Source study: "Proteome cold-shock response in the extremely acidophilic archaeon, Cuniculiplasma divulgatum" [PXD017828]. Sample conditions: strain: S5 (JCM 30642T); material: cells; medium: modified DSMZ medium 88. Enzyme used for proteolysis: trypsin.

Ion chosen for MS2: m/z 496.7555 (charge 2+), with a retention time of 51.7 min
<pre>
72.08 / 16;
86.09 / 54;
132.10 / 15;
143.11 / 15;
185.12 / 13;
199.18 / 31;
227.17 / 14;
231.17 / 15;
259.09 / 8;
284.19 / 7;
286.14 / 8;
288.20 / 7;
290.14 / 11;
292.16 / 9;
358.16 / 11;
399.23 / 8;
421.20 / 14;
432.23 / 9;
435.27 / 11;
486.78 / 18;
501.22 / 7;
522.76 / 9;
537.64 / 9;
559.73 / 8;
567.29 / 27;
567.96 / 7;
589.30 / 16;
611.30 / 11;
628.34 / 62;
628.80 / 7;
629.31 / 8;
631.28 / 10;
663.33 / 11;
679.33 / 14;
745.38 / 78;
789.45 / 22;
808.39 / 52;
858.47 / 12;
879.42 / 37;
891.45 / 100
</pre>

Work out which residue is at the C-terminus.
Arginine, i.e. R.

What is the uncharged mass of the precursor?
991.496 Da, which is the difference m/z − 1.00728 multiplied by 2.

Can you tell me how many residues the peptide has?
8 amino acid residues.

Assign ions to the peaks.
808.39 → y6
879.42 → y7
679.33 → y5
185.12 → b2
435.27 → y3

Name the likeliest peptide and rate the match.
LAEEDIFR - 99%